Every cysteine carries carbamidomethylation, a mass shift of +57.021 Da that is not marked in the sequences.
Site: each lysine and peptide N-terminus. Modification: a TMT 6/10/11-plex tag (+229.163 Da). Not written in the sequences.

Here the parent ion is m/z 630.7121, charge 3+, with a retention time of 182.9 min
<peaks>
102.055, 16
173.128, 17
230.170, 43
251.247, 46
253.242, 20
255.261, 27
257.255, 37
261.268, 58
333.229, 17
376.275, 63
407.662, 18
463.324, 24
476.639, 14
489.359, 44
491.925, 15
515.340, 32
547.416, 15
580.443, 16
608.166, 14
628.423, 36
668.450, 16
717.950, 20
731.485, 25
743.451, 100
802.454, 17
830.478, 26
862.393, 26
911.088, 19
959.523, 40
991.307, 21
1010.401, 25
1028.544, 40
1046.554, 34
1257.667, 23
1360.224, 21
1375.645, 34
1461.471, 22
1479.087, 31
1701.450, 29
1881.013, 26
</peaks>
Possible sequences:
- LTAIDSESLELLK [99%]
Molecular formula: C79[13C]8H150N16[15N]2O27 | Calculated mass: 1889.1127 Da | Share of listed intensity explained: 43% | Bonds covered: 9 of 12 | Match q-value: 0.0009 | From protein: Receptor-interacting serine/threonine-protein kinase 1 (MGAL_10B040088, A0A8B6D6Q9) | Position in protein: 556-568 | Neutral mass: 1889.114 Da | Residues the ladder does not order: L1-A3, E10-L11
Fragment annotation:
<peaks>
102.055, 16 = E immonium
173.128, 17 = unassigned
230.170, 43 = whole tag
251.247, 46 = unassigned
253.242, 20 = unassigned
255.261, 27 = unassigned
257.255, 37 = unassigned
261.268, 58 = unassigned
333.229, 17 = unassigned
376.275, 63 = y1+
407.662, 18 = unassigned
463.324, 24 = unassigned
476.639, 14 = unassigned
489.359, 44 = y2+
491.925, 15 = unassigned
515.340, 32 = b3+
547.416, 15 = unassigned
580.443, 16 = unassigned
608.166, 14 = unassigned
628.423, 36 = b4+
668.450, 16 = unassigned
717.950, 20 = unassigned
731.485, 25 = y4+
743.451, 100 = b5+
802.454, 17 = unassigned
830.478, 26 = b6+
862.393, 26 = unassigned
911.088, 19 = unassigned
959.523, 40 = b7+
991.307, 21 = unassigned
1010.401, 25 = unassigned
1028.544, 40 = b8-H2O+
1046.554, 34 = b8+
1257.667, 23 = unassigned
1360.224, 21 = unassigned
1375.645, 34 = unassigned
1461.471, 22 = unassigned
1479.087, 31 = unassigned
1701.450, 29 = unassigned
1881.013, 26 = unassigned
</peaks>

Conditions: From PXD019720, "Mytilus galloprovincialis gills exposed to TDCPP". The analysed material came from Mytilus galloprovincialis. Cleavage enzyme: trypsin. The mass spectrometer used for acquisition was LTQ Orbitrap Elite.